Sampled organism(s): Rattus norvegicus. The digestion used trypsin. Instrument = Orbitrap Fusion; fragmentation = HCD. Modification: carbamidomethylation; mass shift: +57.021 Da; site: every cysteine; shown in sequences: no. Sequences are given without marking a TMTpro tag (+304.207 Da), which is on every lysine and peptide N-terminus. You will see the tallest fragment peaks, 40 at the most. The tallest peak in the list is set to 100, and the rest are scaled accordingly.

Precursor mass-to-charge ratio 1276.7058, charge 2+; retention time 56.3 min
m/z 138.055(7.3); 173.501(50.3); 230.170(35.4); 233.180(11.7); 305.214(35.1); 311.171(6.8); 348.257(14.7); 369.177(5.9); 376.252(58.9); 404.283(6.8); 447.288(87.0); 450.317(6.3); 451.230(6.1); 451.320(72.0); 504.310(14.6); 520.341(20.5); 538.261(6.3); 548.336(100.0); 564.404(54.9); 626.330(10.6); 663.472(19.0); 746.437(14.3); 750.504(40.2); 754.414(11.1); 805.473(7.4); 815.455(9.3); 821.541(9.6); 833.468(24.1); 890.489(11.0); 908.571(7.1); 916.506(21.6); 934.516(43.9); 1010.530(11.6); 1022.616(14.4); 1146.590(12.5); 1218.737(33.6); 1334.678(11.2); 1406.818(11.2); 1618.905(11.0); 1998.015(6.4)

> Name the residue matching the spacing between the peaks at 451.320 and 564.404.
Taking the difference yields 113.084, in agreement with leucine or isoleucine (L/I), residue mass 113.084.

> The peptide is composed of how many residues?
20 residues in total.

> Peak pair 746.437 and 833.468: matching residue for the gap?
The separation is 87.031, consistent with serine (S) at residue mass 87.032.

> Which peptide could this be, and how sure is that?
- AATPTSTPDSTPVNSASVLK | 0.99

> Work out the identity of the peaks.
{"548.34": "b(3)", "447.29": "b(2)", "451.32": "y(1)", "376.25": "b(1)", "564.40": "y(2)", "934.52": "b(7)", "750.50": "y(4)", "305.21": "intact tag", "1218.74": "y(9)", "833.47": "b(6)", "916.51": "b(7)-H2O", "520.34": "a(3)", "663.47": "y(3)", "348.26": "a(1)", "1022.62": "y(7)", "746.44": "b(5)", "1146.59": "b(9)", "1334.68": "b(11)", "1406.82": "y(11)", "1618.91": "y(13)", "821.54": "y(5)", "815.46": "b(6)-H2O", "805.47": "a(6)", "908.57": "y(6)", "311.17": "internal PVN"}

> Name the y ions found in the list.
y1, y2, y3, y4, y5, y6, y7, y9, y11 and y13.

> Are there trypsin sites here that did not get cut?
No missed cleavages.

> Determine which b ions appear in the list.
b1, b2, b3, b5, b6, b7, b9 and b11.